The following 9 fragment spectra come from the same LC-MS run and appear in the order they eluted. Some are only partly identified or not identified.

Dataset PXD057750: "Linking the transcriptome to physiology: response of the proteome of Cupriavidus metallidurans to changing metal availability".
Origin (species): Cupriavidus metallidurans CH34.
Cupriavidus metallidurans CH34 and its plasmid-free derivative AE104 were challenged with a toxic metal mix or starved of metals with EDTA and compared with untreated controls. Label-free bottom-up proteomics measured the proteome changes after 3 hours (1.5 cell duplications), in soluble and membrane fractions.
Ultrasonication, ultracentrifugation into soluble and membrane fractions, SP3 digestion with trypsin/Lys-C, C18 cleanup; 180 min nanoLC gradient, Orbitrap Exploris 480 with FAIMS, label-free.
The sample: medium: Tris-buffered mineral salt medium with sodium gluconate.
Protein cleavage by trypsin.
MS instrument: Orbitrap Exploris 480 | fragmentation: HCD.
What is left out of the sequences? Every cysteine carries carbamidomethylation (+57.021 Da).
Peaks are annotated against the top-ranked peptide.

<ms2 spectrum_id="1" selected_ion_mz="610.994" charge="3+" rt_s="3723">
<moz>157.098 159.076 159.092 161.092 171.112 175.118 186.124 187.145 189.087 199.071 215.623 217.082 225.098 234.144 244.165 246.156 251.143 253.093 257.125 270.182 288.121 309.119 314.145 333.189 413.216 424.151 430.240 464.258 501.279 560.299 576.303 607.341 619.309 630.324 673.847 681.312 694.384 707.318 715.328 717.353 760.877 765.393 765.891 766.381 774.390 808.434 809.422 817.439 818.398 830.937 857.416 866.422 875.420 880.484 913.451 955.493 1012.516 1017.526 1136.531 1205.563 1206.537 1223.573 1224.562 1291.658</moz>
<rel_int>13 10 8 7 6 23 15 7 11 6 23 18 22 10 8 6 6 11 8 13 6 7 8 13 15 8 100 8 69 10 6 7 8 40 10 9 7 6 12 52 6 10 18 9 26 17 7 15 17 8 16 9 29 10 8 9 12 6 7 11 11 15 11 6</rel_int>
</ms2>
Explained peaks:
ion	m/z
b3 2+	157.098
y1	175.118
y2	246.156
y10-H2O 2+	560.299
y5-NH3	576.303
b7	694.384
y15 2+	808.434
b8	809.422
y7	880.484
y12	1291.658
Proposed peptide: SKPVQPGDAAMRYLAAR
Conf.: 0.75
Could also be: other 0.25
Another precursor seems to contribute: VGLLSHSNFGTSEAPSAR (3+, m/z 610.64): b3 270.182, y3 333.189, y4 430.240, y5 501.279, y6 630.324, y7 717.353, y8 818.398, y9 875.420, b10 1012.516, y11 1136.531, y12 1223.573

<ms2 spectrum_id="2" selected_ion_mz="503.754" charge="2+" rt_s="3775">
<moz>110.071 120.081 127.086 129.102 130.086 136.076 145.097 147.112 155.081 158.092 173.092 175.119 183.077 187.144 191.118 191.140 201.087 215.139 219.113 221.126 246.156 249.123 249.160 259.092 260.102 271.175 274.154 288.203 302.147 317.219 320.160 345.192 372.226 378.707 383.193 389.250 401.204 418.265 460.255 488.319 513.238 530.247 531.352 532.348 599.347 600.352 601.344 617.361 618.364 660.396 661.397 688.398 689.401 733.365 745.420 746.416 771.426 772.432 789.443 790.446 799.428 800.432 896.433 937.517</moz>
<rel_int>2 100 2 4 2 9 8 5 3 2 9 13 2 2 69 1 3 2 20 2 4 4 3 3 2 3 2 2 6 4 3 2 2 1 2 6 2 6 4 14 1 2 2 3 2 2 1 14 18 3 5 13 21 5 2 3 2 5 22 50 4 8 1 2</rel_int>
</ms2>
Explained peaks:
ion	m/z
y1-NH3	158.092
y1	175.119
y2-NH3	271.175
y2	288.203
y4	488.319
y5-H2O	599.347
y5	617.361
y6	688.398
y7	745.420
Proposed peptide: M(+15.99)NGAESLLR
Conf.: 0.90
Intensity explained: 12%; Bonds covered: 6 of 8; Source protein: Thiamine pyrophosphate-requiring enzyme (Multidomain protein) (Rmet_1895, Q1LM52)
Another precursor seems to contribute: AFEEITGIK (2+, m/z 504.27): y1 147.112, b2 219.113, y3 317.219, y4 418.265, y5 531.352, y6 660.396

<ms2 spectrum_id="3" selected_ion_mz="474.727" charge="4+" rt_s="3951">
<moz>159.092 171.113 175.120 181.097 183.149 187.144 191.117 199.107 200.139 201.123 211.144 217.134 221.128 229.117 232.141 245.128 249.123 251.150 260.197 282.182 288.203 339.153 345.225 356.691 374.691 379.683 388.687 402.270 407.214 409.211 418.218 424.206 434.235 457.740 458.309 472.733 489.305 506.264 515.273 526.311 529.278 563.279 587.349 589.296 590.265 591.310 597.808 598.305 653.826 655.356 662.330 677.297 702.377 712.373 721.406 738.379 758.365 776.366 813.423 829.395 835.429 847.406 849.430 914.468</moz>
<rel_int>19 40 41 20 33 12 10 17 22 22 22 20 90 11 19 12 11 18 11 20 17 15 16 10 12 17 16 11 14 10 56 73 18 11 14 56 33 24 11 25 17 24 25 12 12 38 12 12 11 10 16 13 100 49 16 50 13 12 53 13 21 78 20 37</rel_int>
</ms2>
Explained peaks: no ion series assigned
Proposed peptide: unknown
Seems to contain ions of: SHDHLSVAPLAVEPTTGETHLR (5+, m/z 474.25): y1 175.120, y2 288.203, y4 526.311, b5 590.265, y5 655.356, b6 677.297, y6 712.373, b7 776.366, y7 813.423, b8 847.406, y8 914.468

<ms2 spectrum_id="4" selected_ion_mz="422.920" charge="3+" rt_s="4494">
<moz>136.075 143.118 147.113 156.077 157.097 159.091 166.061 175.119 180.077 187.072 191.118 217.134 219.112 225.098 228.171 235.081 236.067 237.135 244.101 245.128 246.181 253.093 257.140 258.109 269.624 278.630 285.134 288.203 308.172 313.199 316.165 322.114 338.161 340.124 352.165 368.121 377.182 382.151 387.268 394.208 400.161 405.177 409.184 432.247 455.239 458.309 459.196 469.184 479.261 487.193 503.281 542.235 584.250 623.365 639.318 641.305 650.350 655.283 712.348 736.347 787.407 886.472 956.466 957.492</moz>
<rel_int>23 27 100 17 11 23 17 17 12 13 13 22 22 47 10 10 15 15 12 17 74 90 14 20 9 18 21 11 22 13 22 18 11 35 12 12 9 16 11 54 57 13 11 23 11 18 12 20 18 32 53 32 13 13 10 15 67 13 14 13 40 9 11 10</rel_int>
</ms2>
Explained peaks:
ion	m/z
imm(W)	159.091
y1	175.119
y2	288.203
b3	313.199
y3	387.268
y4	458.309
b6	623.365
Proposed peptide: GRVPVNWAVLR
Conf.: 0.80
Could also be: other 0.20

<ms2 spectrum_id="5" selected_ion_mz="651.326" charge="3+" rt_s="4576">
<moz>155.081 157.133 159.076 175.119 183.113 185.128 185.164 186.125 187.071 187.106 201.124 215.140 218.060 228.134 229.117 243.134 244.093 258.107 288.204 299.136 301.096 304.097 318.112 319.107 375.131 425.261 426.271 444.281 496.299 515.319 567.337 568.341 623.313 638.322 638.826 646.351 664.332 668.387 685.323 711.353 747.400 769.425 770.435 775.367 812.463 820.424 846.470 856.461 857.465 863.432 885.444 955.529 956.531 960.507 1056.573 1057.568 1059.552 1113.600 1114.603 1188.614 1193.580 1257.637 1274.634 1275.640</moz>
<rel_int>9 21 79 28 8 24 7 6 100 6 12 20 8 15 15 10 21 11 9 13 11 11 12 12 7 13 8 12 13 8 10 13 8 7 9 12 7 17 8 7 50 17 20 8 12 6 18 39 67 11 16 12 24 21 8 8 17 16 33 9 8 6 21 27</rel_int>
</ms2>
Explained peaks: no ion series assigned
Proposed peptide: unknown
Seems to contain ions of: LDLNVTTEGAIR (2+, m/z 651.36): y1 175.119, b2 229.117, y2 288.204, y6 646.351, y7 747.400, y8 846.470, y9 960.507, y11 1188.614

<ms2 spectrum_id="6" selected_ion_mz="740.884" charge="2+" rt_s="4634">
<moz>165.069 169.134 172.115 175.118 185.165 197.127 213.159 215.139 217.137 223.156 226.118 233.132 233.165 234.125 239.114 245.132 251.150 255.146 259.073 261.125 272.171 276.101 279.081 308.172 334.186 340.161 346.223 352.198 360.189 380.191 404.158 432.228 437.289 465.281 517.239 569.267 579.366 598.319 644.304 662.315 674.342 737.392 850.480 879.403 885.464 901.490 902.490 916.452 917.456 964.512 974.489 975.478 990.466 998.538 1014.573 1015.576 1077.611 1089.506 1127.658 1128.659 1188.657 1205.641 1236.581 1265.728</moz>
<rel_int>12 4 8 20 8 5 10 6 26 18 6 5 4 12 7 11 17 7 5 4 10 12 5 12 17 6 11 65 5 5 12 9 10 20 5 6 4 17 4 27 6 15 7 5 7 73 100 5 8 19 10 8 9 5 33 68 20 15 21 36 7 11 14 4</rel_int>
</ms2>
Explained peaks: no ion series assigned
Proposed peptide: no reliable match

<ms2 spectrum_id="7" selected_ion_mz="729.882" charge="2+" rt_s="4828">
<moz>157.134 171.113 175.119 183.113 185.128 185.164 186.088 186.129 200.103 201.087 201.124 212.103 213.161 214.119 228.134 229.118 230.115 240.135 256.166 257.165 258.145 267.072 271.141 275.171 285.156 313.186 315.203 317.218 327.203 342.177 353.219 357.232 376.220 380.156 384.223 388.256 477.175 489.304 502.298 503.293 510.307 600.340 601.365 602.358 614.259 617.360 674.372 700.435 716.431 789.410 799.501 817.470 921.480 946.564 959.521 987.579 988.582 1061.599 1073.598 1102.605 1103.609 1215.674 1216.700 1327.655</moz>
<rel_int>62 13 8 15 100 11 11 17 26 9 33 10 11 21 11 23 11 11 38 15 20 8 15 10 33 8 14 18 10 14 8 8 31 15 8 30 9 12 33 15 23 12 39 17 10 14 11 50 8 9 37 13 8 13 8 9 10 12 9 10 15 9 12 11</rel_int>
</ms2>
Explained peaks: no ion series assigned
Proposed peptide: no reliable match

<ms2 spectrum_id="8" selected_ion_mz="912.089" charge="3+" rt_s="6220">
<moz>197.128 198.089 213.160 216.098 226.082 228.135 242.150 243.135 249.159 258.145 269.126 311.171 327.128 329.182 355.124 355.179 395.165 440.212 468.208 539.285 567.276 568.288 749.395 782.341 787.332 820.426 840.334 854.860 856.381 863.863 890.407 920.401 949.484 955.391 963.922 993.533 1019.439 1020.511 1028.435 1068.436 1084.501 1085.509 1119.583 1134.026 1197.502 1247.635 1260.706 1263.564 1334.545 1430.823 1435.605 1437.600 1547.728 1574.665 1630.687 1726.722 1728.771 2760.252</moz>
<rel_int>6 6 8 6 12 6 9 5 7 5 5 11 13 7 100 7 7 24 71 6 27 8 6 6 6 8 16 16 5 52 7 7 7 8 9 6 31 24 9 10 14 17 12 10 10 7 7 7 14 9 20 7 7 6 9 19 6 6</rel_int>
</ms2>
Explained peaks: no ion series assigned
Proposed peptide: no peptide assigned

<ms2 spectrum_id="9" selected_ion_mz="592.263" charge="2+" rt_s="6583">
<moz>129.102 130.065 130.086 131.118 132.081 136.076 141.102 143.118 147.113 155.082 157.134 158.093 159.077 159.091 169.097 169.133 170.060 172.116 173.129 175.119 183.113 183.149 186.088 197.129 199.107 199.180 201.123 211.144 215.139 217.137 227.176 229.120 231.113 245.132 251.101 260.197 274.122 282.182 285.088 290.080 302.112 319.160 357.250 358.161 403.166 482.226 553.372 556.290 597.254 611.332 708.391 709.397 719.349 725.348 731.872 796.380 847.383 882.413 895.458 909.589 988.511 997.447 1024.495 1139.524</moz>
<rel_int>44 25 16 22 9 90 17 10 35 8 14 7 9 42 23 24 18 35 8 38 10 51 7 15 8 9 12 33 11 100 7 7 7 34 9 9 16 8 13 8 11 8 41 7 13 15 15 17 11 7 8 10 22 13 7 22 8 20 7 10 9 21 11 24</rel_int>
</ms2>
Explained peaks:
ion	m/z
imm(Y)	136.076
y1-NH3	158.093
imm(W)	159.091
y1	175.119
a2	274.122
b2	302.112
y4	556.290
y5	719.349
y6	882.413
y7	997.447
Proposed peptide: WDYYFSFR
Conf.: 0.95
Intensity explained: 24%; Bonds covered: 5 of 7; Source protein: Outer membrane protein assembly factor BamE (omlA, Q1LJ28)